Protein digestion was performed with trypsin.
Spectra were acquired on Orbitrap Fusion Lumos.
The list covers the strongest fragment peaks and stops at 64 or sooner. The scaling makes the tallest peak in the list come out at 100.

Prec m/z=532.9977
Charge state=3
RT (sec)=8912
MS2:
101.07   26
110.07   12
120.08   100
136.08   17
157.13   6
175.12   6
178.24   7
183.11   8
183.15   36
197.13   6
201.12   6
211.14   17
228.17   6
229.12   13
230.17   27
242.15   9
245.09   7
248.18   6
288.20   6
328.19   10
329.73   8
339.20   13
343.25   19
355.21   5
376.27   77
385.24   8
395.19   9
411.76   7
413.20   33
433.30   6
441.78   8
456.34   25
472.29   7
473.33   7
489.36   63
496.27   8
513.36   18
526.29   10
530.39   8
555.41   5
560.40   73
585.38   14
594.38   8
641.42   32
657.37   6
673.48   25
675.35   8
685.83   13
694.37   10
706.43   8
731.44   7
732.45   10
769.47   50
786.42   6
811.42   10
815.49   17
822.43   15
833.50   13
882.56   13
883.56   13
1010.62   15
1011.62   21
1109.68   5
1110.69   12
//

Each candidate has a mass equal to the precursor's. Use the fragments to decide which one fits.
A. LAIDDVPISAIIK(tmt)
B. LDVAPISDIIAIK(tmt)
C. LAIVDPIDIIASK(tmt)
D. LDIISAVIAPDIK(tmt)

B. Matched b and y ions: 3 for A, 8 for B, 1 for C and 3 for D.

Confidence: high
Peak assignments: [(376.27, "y1"), (489.36, "y2"), (560.40, "y3"), (673.48, "y4"), (229.12, "b2"), (328.19, "b3"), (496.27, "b5"), (811.42, "b8"), (201.12, "a2"), (413.20, "internal-PISD"), (526.29, "internal-PISDI"), (230.17, "tag ion")]